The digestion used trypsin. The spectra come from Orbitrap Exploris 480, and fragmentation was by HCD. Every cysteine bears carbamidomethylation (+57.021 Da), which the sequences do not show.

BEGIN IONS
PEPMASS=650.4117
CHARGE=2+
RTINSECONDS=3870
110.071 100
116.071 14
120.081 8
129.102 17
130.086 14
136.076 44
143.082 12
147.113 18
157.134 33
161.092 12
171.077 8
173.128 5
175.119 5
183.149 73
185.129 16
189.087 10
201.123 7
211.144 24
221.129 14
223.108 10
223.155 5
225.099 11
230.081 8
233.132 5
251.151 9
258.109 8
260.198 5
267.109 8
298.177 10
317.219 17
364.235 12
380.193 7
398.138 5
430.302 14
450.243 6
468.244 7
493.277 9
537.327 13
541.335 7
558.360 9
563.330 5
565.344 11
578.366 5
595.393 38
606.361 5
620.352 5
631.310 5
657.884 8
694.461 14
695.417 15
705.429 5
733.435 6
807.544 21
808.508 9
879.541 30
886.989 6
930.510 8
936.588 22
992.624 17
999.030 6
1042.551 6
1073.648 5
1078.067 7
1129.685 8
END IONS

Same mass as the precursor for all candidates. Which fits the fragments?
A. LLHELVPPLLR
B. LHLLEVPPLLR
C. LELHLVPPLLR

A
Count the b and y ions that match: 11 for A, 8 for B and 7 for C.

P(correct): 99%
Peak assignments: 175.119 (y1) | 595.393 (y5) | 694.461 (y6) | 807.544 (y7) | 936.588 (y8) | 1073.648 (y9) | 537.327 (y9(2+)) | 364.235 (b3) | 493.277 (b4) | 606.361 (b5) | 705.429 (b6) | 578.366 (y5-NH3) | 380.193 (int LHE) | 110.071 (immonium H)